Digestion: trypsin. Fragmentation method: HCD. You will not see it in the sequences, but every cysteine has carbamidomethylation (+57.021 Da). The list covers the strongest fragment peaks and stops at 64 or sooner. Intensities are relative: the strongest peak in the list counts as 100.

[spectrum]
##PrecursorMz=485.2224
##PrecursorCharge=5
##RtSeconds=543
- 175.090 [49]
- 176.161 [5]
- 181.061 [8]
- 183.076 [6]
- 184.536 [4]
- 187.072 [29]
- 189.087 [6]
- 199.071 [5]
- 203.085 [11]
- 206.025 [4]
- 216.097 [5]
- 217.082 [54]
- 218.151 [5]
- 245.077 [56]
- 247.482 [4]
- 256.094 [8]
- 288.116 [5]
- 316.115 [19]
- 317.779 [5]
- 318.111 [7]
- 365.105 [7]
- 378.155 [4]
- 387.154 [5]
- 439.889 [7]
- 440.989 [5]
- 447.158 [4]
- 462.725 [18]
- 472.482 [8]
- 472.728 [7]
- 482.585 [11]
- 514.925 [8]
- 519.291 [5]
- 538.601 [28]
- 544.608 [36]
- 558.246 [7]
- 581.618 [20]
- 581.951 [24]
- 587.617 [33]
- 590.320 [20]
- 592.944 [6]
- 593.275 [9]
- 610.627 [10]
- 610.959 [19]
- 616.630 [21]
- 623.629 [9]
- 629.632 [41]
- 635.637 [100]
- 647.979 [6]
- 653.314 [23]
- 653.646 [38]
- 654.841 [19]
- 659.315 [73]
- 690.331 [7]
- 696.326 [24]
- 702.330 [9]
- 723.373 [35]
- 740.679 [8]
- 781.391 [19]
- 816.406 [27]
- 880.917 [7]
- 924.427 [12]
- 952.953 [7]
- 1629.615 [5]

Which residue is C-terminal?
That is lysine (K).

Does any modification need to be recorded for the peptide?
No, nothing to report.

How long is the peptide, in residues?
Its length is 23 residues.

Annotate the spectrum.
218.151 y2 +AK
590.320 y11^2+
654.841 y12^2+ +E
723.373 y13^2+ +H
482.585 y13^3+
816.406 y15^2+ +AD
544.608 y15^3+
880.917 y16^2+ +E
587.617 y16^3+
616.630 y17^3+ +S
952.953 y18^2+ +G
635.637 y18^3+
659.315 y19^3+ +A
702.330 y20^3+ +E
740.679 y21^3+ +D
203.085 b2 +MA
318.111 b3 +D
447.158 b4 +E
175.090 a2
187.072 internal-AD
189.087 internal-ST
199.071 internal-SE-H2O
216.097 internal-AGS
217.082 internal-SE
245.077 internal-DE
316.115 internal-ADE
387.154 internal-ADEA

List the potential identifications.
MADEAGSEADHEGTHSTKRGHAK (99%)

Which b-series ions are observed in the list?
b2, b3 and b4.

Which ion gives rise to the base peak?
That's y18^3+ at m/z 635.637, in other words the last 18 residues (GSEADHEGTHSTKRGHAK), charge 3+.

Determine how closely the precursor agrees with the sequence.
The error is +1.2 ppm, given a calculated m/z of 485.2218.